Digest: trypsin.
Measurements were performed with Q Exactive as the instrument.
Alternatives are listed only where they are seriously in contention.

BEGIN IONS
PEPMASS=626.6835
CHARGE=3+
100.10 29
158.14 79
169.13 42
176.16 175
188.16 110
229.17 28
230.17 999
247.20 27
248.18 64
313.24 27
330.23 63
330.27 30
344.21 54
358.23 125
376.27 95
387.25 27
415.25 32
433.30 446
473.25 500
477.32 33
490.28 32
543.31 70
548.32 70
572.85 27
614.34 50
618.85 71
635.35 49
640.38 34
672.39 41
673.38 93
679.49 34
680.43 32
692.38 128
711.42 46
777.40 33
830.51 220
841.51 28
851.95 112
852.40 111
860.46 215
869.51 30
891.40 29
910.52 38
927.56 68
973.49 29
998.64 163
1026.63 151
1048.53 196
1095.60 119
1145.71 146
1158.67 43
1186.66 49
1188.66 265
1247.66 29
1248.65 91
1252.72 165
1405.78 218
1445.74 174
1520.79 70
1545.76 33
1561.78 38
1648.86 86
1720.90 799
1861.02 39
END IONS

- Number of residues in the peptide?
  The peptide is 11 residues long.

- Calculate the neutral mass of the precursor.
  The neutral mass is 1877.029 Da, from (m/z − 1.00728) × 3.

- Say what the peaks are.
  y1 (376.27), y2 (433.30), y3 (548.32), y4 (635.35), y5 (692.38), y6 (852.40), y8 (1048.53), y9 (1405.78), b1 (358.23), b2 (473.25), b3 (830.51), b4 (927.56), b5 (1026.63), b6 (1186.66), b9 (1445.74), a1 (330.23), a5 (998.64), a6 (1158.67), whole tag (230.17)

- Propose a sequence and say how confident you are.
  (+229.16)-QDK(+229.16)PVC(+57.02)GSDGK(+229.16)
ID confidence: 99%

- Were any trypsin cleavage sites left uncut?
  No.